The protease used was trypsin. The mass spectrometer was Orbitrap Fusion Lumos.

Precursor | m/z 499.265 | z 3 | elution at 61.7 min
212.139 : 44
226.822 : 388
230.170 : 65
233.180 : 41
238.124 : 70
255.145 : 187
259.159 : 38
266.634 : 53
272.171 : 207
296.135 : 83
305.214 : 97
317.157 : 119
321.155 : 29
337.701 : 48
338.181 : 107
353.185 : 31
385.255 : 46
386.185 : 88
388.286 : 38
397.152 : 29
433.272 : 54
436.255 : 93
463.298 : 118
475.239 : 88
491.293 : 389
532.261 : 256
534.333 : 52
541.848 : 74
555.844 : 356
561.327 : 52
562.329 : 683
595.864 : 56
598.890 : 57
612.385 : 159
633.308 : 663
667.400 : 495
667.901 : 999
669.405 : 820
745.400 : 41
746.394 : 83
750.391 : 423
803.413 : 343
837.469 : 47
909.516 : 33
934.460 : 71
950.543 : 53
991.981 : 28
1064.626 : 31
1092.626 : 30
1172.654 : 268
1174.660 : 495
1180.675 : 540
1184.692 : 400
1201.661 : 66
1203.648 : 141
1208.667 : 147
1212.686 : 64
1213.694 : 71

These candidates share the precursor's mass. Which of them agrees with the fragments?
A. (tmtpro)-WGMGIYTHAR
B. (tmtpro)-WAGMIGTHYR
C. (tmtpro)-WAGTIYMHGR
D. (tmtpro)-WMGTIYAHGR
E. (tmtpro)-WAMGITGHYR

(tmtpro)-WAMGITGHYR, candidate E. Compare the matched b and y ions: 1 for A, 10 for B, 3 for C, 1 for D and 13 for E.

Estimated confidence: secure, 99%
Labelled peaks: b2 562.33, y5 633.31, b4 750.39, b1 491.29, y7 803.41, y4 532.26, y5 2+ 317.16, a1 463.30, y2 338.18, cleaved tag 305.21, y3 475.24, y6 746.39, int TGH 296.14, y8 934.46, y3 2+ 238.12, y4 2+ 266.63, a2 534.33, y2-NH3 321.16